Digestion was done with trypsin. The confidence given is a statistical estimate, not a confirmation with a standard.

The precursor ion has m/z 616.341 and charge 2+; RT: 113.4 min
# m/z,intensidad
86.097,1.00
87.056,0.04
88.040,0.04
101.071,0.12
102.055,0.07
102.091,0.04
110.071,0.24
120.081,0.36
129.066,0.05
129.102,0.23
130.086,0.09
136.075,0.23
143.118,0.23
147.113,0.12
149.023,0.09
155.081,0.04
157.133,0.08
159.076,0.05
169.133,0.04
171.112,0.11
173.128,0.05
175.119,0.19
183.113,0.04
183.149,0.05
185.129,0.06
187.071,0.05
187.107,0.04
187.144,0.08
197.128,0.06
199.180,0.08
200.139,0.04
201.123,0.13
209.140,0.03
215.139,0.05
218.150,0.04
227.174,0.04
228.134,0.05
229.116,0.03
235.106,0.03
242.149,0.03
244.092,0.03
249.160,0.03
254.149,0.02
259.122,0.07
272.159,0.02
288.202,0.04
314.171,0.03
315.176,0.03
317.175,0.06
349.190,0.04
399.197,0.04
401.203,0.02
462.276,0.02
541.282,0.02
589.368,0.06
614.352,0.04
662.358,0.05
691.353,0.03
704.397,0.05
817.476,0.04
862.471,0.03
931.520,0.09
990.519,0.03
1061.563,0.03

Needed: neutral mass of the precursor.
1230.667 Da, i.e. (m/z − 1.00728) × 2.

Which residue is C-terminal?
Lysine [K].

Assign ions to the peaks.
147.11  y1
218.15  y2
349.19  y3
462.28  y4
662.36  y6
862.47  y8
990.52  y10
1061.56  y11
171.11  b2
242.15  b3
129.10  y1-H2O
130.09  y1-NH3
200.14  y2-H2O
201.12  y2-NH3
143.12  a2
254.15  internal ASL-H2O
272.16  internal ASL
314.17  internal LAE
401.20  internal SLAE
86.10  Imm-L/I
102.06  Imm-E

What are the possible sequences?
GIAGASLAEIMAK, probability 99%

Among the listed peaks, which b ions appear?
b2 and b3.